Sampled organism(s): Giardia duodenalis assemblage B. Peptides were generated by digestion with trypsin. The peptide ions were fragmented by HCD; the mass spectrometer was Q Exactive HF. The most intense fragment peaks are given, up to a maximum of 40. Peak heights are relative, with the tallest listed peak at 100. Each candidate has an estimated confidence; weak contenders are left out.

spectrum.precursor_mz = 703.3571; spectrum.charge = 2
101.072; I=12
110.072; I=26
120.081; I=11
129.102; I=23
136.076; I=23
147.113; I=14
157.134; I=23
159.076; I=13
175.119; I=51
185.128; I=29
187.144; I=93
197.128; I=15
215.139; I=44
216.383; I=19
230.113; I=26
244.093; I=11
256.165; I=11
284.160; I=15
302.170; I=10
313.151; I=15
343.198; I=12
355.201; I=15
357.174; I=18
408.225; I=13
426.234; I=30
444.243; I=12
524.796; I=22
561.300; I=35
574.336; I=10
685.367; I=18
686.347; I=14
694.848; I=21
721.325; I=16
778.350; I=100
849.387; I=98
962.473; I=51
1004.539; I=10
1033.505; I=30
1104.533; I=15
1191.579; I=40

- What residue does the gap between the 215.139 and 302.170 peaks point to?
  The step is 87.031; serine (S) has residue mass 87.032 and matches it.

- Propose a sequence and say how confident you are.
  TISAALAGC[+57.0215]PSTTR
Chance of being right: 0.99

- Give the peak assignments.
  int. AL-CO 157.134 | int. SA 159.076 | y1 175.119 | int. AL 185.128 | a2 187.144 | b2-H2O 197.128 | b2 215.139 | int. SAA 230.113 | int. AAL 256.165 | b3-H2O 284.160 | b3 302.170 | int. ISAA 343.198 | b4-H2O 355.201 | b5-H2O 426.234 | b5 444.243 | y5 561.300 | prec-NH3 2+ 694.848 | y6 721.325 | y7 778.350 | y8 849.387 | y9 962.473 | y10 1033.505 | y11 1104.533 | y12 1191.579

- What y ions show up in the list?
  y1, y5, y6, y7, y8, y9, y10, y11 and y12.